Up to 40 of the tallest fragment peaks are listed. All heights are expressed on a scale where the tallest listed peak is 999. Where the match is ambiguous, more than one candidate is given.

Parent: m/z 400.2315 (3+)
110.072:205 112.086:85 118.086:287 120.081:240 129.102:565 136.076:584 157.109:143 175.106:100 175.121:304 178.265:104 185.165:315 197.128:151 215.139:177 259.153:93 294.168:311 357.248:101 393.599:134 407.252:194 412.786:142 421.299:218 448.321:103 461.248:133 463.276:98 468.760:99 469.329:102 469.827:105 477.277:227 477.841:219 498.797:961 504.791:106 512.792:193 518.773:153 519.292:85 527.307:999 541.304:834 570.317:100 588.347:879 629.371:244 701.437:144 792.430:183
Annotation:
ion	m/z
imm H	110.07
imm R-17	112.09
y1	118.09
imm Y	136.08
y2	175.11
b2	294.17
b3	407.25
b8-17^2	468.76
b8^2	477.28
b9^2	512.79
b10^2	541.30
b4	570.32
y7	629.37
y8	792.43
Assignment: RHLYLRGGAGV
Confidence in the match: near certain, 99%
Mods: none | Formula: C53H87N19O13 | Monoisotopic mass: 1197.6731 Da | Precursor error: -0.3 ppm | Explained intensity: 35% | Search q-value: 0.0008 | Protein's organism: Homo sapiens | Measured neutral mass: 1197.673 Da

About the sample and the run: Source species: Homo sapiens. Sample details: clinical group: acute myeloid leukemia; extract: HLA-bound peptides (immunoprecipitation). The analysis was done without digesting the sample with a protease. Ion dissociation was performed by HCD.